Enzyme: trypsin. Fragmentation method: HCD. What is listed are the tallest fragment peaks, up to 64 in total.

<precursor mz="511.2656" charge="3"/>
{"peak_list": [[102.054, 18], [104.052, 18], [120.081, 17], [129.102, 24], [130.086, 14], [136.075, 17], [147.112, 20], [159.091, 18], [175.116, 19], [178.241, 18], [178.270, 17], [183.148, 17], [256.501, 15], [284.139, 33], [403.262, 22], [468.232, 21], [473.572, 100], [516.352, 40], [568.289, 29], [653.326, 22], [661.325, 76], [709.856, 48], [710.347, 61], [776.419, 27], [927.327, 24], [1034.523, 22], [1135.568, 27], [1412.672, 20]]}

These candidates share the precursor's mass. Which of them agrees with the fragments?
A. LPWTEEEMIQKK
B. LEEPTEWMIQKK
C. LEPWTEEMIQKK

A (LPWTEEEMIQKK). A count of matched b and y ions gives 8 for A, 4 for B and 5 for C.

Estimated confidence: secure, 99%
Annotation: immonium E at 102.054 | immonium M at 104.052 | y1-H2O at 129.102 | y1-NH3 at 130.086 | y1 at 147.112 | immonium W at 159.091 | a2 at 183.148 | int. PW at 284.139 | y3 at 403.262 | y11 3+ at 473.572 | y4 at 516.352 | y9 2+ at 568.289 | y10 2+ at 661.325 | y11 2+ at 709.856 | y8 at 1034.523 | y9 at 1135.568